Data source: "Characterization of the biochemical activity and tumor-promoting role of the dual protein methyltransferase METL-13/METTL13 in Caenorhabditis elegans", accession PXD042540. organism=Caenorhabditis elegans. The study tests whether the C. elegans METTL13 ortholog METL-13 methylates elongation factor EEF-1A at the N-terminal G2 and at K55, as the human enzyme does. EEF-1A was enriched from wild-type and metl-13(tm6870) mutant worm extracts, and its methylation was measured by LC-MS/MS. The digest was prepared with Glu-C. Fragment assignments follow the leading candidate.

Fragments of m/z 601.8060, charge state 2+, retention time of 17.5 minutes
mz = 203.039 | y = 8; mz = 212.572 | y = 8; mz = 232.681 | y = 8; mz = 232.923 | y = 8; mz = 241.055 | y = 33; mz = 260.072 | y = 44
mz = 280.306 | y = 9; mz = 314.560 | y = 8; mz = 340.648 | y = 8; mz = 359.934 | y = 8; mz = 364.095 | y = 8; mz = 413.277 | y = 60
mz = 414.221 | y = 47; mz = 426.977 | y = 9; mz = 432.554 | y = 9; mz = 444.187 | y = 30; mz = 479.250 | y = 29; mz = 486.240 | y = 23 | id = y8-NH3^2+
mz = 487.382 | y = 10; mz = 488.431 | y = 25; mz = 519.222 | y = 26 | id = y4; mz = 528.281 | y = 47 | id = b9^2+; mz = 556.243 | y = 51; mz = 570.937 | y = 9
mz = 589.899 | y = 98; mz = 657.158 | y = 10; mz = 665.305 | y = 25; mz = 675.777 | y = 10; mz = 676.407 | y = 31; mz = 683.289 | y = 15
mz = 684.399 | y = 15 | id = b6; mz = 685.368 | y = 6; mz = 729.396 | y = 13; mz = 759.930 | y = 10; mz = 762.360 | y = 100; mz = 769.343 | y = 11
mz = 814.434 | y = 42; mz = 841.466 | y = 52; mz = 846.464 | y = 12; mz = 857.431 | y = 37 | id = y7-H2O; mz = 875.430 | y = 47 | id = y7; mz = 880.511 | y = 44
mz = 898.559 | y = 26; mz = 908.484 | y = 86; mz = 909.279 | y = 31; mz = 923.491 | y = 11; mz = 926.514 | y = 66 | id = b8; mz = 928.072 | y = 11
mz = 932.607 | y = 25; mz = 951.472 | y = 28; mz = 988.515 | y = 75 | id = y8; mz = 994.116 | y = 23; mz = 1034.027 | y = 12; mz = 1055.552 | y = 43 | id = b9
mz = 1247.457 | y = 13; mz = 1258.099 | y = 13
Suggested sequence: VDLLKDELEE
Certainty: 99%
Mods: none; Molecular formula: C52H87N11O21; Bond coverage: 5 of 9; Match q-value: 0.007; Stretches of unproven order: V1-D2, L4-D6, E7-L8